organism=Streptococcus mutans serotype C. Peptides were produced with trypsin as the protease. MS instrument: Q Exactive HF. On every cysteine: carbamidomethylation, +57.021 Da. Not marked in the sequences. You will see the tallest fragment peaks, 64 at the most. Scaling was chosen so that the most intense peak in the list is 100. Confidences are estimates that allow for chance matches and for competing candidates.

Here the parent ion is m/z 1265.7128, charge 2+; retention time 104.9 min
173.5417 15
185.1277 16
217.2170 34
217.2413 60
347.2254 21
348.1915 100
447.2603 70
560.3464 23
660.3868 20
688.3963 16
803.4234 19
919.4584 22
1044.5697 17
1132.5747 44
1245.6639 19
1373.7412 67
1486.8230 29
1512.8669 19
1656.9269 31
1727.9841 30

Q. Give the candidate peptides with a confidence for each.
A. ALYVLQDAGLIKLNVSGDELATVK (secure)

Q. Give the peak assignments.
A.
ion	m/z
b2	185.1277
y3	347.2254
b3	348.1915
b4	447.2603
b5	560.3464
y6	660.3868
b6	688.3963
b7	803.4234
y9	919.4584
b10	1044.5697
y11	1132.5747
y12	1245.6639
y13	1373.7412
y14	1486.8230
b14	1512.8669
y16	1656.9269
y17	1727.9841

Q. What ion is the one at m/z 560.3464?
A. Ion b5 is the peak at m/z 560.3464: the first 5 residues (ALYVL), charge 1+.

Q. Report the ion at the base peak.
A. The identity of the m/z 348.1915 peak is b3: the first 3 residues (ALY), charge 1+.

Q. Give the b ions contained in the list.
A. b2, b3, b4, b5, b6, b7, b10 and b14.

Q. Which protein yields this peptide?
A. Lipoprotein (IGS65_008920, A0AAX1K2N1), residues 151 to 174 (other genes whose proteins hold it: 1).